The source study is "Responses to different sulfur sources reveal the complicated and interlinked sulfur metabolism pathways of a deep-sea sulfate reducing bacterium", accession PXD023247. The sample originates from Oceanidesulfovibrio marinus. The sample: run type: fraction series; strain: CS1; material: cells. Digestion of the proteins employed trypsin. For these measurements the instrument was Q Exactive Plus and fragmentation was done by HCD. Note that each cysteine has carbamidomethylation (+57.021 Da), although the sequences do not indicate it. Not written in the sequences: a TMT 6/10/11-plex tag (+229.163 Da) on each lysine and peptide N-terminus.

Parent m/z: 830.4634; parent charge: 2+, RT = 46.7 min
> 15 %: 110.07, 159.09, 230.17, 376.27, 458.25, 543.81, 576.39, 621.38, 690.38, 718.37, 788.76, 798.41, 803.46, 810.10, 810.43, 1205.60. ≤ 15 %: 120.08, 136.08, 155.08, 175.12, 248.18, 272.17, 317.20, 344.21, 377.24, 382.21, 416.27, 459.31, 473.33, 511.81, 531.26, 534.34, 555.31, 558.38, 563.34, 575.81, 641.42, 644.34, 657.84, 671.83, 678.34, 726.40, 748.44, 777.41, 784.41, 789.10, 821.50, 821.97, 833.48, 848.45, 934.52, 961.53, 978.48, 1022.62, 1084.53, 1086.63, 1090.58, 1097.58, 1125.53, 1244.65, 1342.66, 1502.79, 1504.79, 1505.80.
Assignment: SVFYWGDTVK
P(correct): 99%
PTMs: only the fixed ones
Molecular formula: C74[13C]8H120N14[15N]2O20
Calculated monoisotopic mass: 1658.9074 Da
Error: +2.9 ppm
Share of listed intensity explained: 25%
Cleavages seen: 7 of 9
Measured neutral mass: 1658.912 Da
Annotated peaks:
  376.27 y1
  576.39 y3
  748.44 y5
  934.52 y6
  1097.58 y7
  1244.65 y8
  317.20 b1
  416.27 b2
  563.34 b3
  726.40 b4
  1084.53 b7
  558.38 y3-18
  120.08 immonium F
  136.08 immonium Y
  159.09 immonium W
  230.17 cleaved tag
Probably mixed in: FWDVALEDHPGVQM(+15.99)VM(+15.99)K, 3+, precursor 831.43. Ions: b3 678.34, b4 777.41, b5 848.45, b6 961.53, b7 1090.58, b8 1205.60, b9 1342.66